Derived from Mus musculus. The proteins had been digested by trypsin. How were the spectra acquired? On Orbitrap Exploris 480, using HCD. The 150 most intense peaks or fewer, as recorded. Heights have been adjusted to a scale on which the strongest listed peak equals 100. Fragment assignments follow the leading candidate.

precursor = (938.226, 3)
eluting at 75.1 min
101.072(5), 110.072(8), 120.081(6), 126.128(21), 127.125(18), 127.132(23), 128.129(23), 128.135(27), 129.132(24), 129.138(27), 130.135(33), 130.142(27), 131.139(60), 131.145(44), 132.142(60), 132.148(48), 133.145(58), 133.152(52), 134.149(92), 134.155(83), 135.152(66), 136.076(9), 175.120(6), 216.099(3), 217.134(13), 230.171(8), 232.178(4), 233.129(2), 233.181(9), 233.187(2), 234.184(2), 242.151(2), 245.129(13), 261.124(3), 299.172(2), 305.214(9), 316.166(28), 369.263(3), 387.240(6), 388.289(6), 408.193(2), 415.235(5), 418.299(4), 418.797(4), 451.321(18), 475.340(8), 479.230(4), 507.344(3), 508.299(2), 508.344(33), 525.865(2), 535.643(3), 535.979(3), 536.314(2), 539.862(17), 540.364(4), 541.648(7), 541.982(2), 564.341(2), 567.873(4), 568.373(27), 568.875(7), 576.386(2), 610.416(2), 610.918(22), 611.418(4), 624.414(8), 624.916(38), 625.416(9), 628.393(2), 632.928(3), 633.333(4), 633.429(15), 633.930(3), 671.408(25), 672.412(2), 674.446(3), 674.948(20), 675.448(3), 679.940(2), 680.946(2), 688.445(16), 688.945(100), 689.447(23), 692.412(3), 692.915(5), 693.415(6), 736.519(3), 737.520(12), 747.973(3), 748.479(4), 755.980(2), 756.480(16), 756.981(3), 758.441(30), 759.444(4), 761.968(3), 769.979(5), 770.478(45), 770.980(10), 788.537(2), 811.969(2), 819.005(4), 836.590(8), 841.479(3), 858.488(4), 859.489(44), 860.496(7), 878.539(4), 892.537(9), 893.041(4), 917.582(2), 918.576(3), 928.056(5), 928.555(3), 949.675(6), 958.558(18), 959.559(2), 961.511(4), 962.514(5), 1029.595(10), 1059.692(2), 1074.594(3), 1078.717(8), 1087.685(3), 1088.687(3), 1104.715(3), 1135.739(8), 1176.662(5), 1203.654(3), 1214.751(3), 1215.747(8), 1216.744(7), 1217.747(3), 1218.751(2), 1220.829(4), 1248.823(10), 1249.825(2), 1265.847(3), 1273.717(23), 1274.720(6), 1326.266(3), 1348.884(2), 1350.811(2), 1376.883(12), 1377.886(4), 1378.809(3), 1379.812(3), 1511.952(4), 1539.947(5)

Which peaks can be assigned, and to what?
451.32 (y1), 508.34 (y2), 671.41 (y3), 758.44 (y4), 859.49 (y5), 958.56 (y6), 1029.60 (y7), 1176.66 (y8), 1273.72 (y9), 737.52 (b1), 369.26 (b1(2+)), 836.59 (b2), 418.80 (b2(2+)), 949.68 (b3), 475.34 (b3(2+)), 1078.72 (b4), 539.86 (b4(2+)), 1135.74 (b5), 568.37 (b5(2+)), 1248.82 (b6), 624.92 (b6(2+)), 1376.88 (b7), 688.95 (b7(2+)), 1539.95 (b8), 770.48 (b8(2+)), 819.01 (b9(2+)), 892.54 (b10(2+)), 928.06 (b11(2+)), 841.48 (y5-H2O), 679.94 (b7-H2O(2+)), 761.97 (b8-NH3(2+)), 1220.83 (a6), 1348.88 (a7), 1511.95 (a8), 217.13 (internal PF-CO), 233.13 (internal YP-CO), 242.15 (internal LQ), 245.13 (internal PF), 261.12 (internal YP), 299.17 (internal GLQ), 316.17 (internal PFA), 408.19 (internal YPF), 415.24 (internal PFAV), 479.23 (internal YPFA), 101.07 (imm(Q)), 120.08 (imm(F)), 136.08 (imm(Y)), 305.21 (tag ion), 126.13 (reporter ion), 127.13 (reporter ion), 127.13 (reporter ion), 128.13 (reporter ion), 128.14 (reporter ion), 129.13 (reporter ion), 129.14 (reporter ion), 130.14 (reporter ion), 130.14 (reporter ion), 131.14 (reporter ion), 131.15 (reporter ion), 132.14 (reporter ion), 132.15 (reporter ion), 133.15 (reporter ion), 133.15 (reporter ion), 134.15 (reporter ion), 134.16 (reporter ion), 135.15 (reporter ion), 540.36 (b4(2+) 13C), 568.88 (b5(2+) 13C), 625.42 (b6(2+) 13C), 672.41 (y3 13C), 689.45 (b7(2+) 13C), 759.44 (y4 13C), 770.98 (b8(2+) 13C), 860.50 (y5 13C), 893.04 (b10(2+) 13C), 928.56 (b11(2+) 13C), 959.56 (y6 13C), 1249.83 (b6 13C), 1274.72 (y9 13C), 1377.89 (b7 13C)

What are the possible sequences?
[TMTpro]-K[TMTpro]VLEGLQYPFAVTSYGK[TMTpro] (prob. 0.99)